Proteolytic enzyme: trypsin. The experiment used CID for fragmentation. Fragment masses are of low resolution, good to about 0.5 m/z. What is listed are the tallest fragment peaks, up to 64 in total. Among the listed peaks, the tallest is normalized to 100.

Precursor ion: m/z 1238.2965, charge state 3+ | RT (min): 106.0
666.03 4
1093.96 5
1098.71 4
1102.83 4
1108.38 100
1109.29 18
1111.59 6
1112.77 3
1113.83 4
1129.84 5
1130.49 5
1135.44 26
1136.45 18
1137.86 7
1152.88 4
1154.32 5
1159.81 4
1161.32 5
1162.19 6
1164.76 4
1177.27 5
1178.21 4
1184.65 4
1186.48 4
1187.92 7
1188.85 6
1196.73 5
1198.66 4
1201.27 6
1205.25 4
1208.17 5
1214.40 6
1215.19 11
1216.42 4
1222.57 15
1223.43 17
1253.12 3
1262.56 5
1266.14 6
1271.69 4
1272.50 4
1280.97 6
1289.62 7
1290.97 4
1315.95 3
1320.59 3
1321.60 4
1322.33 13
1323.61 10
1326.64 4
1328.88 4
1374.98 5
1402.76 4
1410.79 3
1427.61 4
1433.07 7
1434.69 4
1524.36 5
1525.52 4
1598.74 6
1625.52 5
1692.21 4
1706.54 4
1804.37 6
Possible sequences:
  EIKDIVLTEAESVGSSAIFEC[Carbamidomethyl]LVSPSTAITTWMK (confidence 90%)
PTMs: carbamidomethylation on C21; Share of listed intensity explained: 22%; Backbone bonds with an ion: 6 of 33; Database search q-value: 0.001; Observed mass: 3711.868 Da; Order taken from the database: E1-C21, P25-I29, W32-K34
Fragment annotation:
666.03 4 unassigned
1093.96 5 unassigned
1098.71 4 unassigned
1102.83 4 unassigned
1108.38 100 unassigned
1109.29 18 unassigned
1111.59 6 unassigned
1112.77 3 unassigned
1113.83 4 unassigned
1129.84 5 unassigned
1130.49 5 unassigned
1135.44 26 y10
1136.45 18 y10+i
1137.86 7 unassigned
1152.88 4 unassigned
1154.32 5 unassigned
1159.81 4 unassigned
1161.32 5 unassigned
1162.19 6 unassigned
1164.76 4 unassigned
1177.27 5 unassigned
1178.21 4 unassigned
1184.65 4 unassigned
1186.48 4 unassigned
1187.92 7 unassigned
1188.85 6 unassigned
1196.73 5 b22(2+)
1198.66 4 unassigned
1201.27 6 unassigned
1205.25 4 unassigned
1208.17 5 unassigned
1214.40 6 unassigned
1215.19 11 unassigned
1216.42 4 unassigned
1222.57 15 y11
1223.43 17 b11-18
1253.12 3 unassigned
1262.56 5 unassigned
1266.14 6 unassigned
1271.69 4 unassigned
1272.50 4 unassigned
1280.97 6 unassigned
1289.62 7 b24(2+)
1290.97 4 unassigned
1315.95 3 unassigned
1320.59 3 unassigned
1321.60 4 y12
1322.33 13 unassigned
1323.61 10 unassigned
1326.64 4 unassigned
1328.88 4 unassigned
1374.98 5 unassigned
1402.76 4 unassigned
1410.79 3 b13-17
1427.61 4 unassigned
1433.07 7 unassigned
1434.69 4 y13
1524.36 5 b29(2+)
1525.52 4 unassigned
1598.74 6 unassigned
1625.52 5 b31(2+)
1692.21 4 unassigned
1706.54 4 unassigned
1804.37 6 unassigned